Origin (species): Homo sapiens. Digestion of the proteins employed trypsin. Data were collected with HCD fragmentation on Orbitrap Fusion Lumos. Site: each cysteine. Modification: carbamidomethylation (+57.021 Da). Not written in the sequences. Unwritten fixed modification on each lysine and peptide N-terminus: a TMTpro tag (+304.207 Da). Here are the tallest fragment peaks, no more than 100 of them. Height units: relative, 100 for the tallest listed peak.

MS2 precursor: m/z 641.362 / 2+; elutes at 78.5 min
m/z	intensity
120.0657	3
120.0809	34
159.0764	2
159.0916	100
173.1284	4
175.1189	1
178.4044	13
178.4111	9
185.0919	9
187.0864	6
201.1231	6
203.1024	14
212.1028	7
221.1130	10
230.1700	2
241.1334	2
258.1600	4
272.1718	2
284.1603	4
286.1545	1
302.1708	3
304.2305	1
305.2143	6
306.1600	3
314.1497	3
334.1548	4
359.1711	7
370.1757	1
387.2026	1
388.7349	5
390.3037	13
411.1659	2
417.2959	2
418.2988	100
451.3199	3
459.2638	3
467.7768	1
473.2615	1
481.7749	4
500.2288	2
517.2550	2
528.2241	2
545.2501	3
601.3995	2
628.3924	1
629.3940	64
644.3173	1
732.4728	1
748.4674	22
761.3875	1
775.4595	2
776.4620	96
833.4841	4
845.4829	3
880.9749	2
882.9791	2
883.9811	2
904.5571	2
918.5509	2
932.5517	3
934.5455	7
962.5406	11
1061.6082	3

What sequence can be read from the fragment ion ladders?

From precursor m/z 641.362 and charge 2+, the neutral mass comes to 1280.709 Da.

The b-ion series, read from the N-terminus, with a start of 1.007 (one proton):
b1 418.2988: +417.2915 = L/I with the terminal +304.21
b3 629.3940: +211.0952 = a gap that could be N + P
b4 776.4620: +147.0680 = F
b5 962.5406: +186.0786 = W
b6 1061.6082: +99.0676 = V
Delta (MH+ - H2O - last b): 202.10 = maybe T + T

The steps fix L[211.0952 Da]FWV[202.10 Da], where a mass stands for residues that they leave open. L is written for L/I.

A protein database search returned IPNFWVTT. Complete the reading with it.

211.0952 Da is PN, whose residues add up to 211.096.
202.10 Da is TT, whose residues add up to 202.095.
Total: 1280.709 Da calculated, 1280.709 Da from the precursor.

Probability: 99%
Peak annotations:
418.2988	b1
159.0916	immonium W
776.4620	b4
629.3940	b3
120.0809	immonium F
748.4674	a4
203.1024	y2-H2O
390.3037	a1
962.5406	b5
221.1130	y2
212.1028	internal PN
934.5455	a5
359.1711	internal PNF
305.2143	tag ion
201.1231	internal VT
173.1284	internal VT-CO
258.1600	internal WV-CO
334.1548	internal FW
545.2501	internal PNFW
302.1708	y3-H2O
120.0657	y1
306.1600	internal FW-CO
1061.6082	b6
601.3995	a3
644.3173	internal PNFWV
286.1545	internal WV
387.2026	internal WVT